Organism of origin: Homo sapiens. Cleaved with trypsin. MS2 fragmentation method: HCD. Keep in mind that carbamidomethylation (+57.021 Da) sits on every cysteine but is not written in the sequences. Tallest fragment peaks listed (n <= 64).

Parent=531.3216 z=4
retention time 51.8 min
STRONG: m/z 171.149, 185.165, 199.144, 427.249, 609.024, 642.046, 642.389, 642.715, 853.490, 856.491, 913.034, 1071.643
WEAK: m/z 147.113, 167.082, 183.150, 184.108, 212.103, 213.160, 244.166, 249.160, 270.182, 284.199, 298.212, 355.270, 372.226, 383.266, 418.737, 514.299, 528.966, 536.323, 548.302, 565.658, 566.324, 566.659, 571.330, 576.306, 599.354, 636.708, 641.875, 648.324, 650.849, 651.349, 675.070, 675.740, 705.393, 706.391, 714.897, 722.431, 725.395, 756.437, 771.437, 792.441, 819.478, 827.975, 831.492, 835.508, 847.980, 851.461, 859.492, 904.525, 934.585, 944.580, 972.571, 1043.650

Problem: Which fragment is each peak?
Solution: 147.113 -> y1 +K; 642.389 -> y5; 756.437 -> y6 +N; 853.490 -> y7 +P; 427.249 -> y7++; 714.897 -> y12++; 771.437 -> y13++ +L; 827.975 -> y14++ +L; 856.491 -> y15++ +G; 571.330 -> y15+++; 913.034 -> y16++ +L; 609.024 -> y16+++; 642.046 -> y17+++ +V; 675.070 -> y18+++ +V; 199.144 -> b2 +VV; 298.212 -> b3 +V; 418.737 -> y7-NH3++; 847.980 -> y15-NH3++; 904.525 -> y16-NH3++; 171.149 -> a2; 184.108 -> internal-PN-CO; 185.165 -> internal-VL-CO; 212.103 -> internal-PN; 213.160 -> internal-VL; 270.182 -> internal-VLG; 284.199 -> internal-LGL; 383.266 -> internal-VLGL

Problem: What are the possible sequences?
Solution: VVVLGLLPRGQHPNPLREK [almost certain]